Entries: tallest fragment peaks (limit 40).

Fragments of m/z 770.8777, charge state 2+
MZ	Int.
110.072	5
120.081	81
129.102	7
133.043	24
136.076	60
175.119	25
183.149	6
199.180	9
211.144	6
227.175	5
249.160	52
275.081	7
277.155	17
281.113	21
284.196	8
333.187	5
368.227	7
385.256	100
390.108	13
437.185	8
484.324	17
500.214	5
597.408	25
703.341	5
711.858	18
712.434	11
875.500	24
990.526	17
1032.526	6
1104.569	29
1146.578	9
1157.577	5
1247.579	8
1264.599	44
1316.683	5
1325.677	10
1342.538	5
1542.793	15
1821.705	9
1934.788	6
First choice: YLC[Carbamidomethyl]NDYDLVPIR (high, 99%)
Modified residues: carbamidomethylation on C3; Theoretical neutral mass: 1539.7392 Da; Bond coverage: 9 of 11; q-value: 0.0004; Observed mass: 1539.741 Da
Assigned peaks: 175.119 = y1; 385.256 = y3; 484.324 = y4; 597.408 = y5; 712.434 = y6; 875.500 = y7; 990.526 = y8; 1104.569 = y9; 1264.599 = y10; 277.155 = b2; 437.185 = b3; 368.227 = y3-NH3; 1247.579 = y10-NH3; 249.160 = a2; 183.149 = int. PI-CO; 211.144 = int. PI; 275.081 = int. C[Carbamidomethyl]N; 390.108 = int. C[Carbamidomethyl]ND; 133.043 = immonium C(cam); 136.076 = immonium Y

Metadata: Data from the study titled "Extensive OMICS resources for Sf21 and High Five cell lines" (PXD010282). The study's record names Spodoptera frugiperda and Trichoplusia ni. Recorded for this sample: strain: Sf21; material: cells; extract: tryptic peptides, high pH reversed-phase prefractionated; method: MaxQuant Andromeda peak list, HCD FTMS. The proteins were cleaved with trypsin. Processing: isotope clusters collapsed and converted to charge 1; other peaks left as measured.